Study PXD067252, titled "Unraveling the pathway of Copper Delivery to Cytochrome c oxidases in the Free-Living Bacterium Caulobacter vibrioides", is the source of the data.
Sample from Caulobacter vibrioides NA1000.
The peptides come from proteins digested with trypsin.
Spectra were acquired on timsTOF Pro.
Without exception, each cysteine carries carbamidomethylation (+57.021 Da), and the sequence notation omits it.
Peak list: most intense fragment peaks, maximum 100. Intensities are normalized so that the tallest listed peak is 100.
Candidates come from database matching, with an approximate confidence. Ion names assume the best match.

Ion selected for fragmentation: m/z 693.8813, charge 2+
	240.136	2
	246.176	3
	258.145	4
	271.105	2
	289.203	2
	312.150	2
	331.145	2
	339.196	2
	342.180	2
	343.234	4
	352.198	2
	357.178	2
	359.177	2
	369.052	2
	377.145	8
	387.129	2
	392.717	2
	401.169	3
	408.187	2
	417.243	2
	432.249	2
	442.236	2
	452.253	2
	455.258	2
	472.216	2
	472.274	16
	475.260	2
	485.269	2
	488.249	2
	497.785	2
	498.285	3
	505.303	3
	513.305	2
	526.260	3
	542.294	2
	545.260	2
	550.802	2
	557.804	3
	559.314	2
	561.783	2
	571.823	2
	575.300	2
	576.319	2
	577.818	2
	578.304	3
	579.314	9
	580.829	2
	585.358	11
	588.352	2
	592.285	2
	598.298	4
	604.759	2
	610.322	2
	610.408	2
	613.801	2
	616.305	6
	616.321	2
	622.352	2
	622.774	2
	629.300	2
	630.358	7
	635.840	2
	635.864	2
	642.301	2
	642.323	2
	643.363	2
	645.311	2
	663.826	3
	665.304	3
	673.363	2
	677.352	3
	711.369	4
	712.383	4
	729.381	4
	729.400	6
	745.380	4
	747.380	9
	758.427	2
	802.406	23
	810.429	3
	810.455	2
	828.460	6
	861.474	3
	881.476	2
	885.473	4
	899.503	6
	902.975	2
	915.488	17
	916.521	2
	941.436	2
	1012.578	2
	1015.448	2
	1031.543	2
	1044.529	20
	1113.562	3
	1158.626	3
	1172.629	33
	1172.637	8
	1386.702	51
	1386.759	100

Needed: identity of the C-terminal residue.
Arginine, written R.

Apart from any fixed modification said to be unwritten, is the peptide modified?
The answer is no.

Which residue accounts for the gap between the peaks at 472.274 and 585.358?
The peaks are 113.084 apart, matching leucine or isoleucine (L/I) with residue mass 113.084.

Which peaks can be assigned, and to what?
b3 343.234, internal-LGDA 357.178, y3 417.243, b4-17 455.258, b4 472.274, y5-17 542.294, y5 559.314, y11-18(2+) 577.818, y11-17(2+) 578.304, b5 585.358, y6 630.358, y12(2+) 643.363, y7 745.380, y8 802.406, b8-18 810.429, b8 828.460, b9-18 881.476, y9 915.488, y10 1044.529, y11 1172.629, precursor 1386.759

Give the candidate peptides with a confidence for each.
TLKELGDAAAELR
Estimated probability: 0.99
Competing matches: nothing close

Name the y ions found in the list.
y3, y5, y6, y7, y8, y9, y10, y11 and y12.

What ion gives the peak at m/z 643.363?
At m/z 643.363: y12(2+), corresponding to the last 12 residues (LKELGDAAAELR), charge 2+.

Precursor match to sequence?
That is an error of -2.4 ppm, since the calculated m/z is 693.8830.